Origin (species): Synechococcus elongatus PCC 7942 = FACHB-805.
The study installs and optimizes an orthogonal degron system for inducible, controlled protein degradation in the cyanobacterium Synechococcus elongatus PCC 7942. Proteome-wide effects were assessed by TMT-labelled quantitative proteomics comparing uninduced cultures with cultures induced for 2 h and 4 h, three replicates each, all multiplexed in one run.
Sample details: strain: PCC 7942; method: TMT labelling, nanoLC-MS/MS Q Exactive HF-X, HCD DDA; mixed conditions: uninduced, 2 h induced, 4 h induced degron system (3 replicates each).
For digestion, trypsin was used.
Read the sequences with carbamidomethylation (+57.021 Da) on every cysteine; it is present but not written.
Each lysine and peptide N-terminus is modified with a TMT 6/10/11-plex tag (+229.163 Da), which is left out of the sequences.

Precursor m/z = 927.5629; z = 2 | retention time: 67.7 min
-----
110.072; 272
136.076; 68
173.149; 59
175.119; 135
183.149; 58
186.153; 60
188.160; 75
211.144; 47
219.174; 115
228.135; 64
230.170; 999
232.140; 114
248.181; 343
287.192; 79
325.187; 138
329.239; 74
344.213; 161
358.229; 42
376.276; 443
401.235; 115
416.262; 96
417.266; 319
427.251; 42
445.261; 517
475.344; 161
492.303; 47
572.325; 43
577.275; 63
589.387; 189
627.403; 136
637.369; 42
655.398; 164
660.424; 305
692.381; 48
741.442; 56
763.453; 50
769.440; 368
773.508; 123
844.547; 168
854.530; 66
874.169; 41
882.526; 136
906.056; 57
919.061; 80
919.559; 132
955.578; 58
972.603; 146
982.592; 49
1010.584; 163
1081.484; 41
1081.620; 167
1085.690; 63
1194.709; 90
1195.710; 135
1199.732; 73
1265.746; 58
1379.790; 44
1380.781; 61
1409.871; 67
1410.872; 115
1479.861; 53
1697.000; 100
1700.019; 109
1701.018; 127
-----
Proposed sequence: GGTPINIQAIANVK, 0.99
Modified residues: only the fixed ones | Molecular formula: C77[13C]8H146N20[15N]2O23 | Calculated monoisotopic mass: 1853.1140 Da | Mass error: -1.5 ppm | Bonds covered: 12 of 13 | Protein: Band 7 protein (SEA0026, Q54705) | Residues: 117-130 | Precursor neutral mass: 1853.111 Da | Order not shown by the fragments: P4-I5
Matched peaks:
intact tag 230.17
b3+ 445.26
y1+ 376.28
b6+ 769.44
a3+ 417.27
y4+ 660.42
y3+ 589.39
y6+ 844.55
b9+ 1081.62
b5+ 655.40
b8+ 1010.58
b2+ 344.21
y2+ 475.34
y7+ 972.60
internal PIN 325.19
a5+ 627.40
b7+ 882.53
y5+ 773.51
b10+ 1194.71
b1+ 287.19
y9+ 1199.73
y11+ 1409.87
a7+ 854.53
internal IN 228.14
y8+ 1085.69
b12+ isotope 1380.78
internal PI-CO 183.15
b11+ 1265.75
y7-NH3+ 955.58
a6+ 741.44
a8+ 982.59
internal PI 211.14
b12+ 1379.79
b3-H2O+ 427.25
internal PINIQA 637.37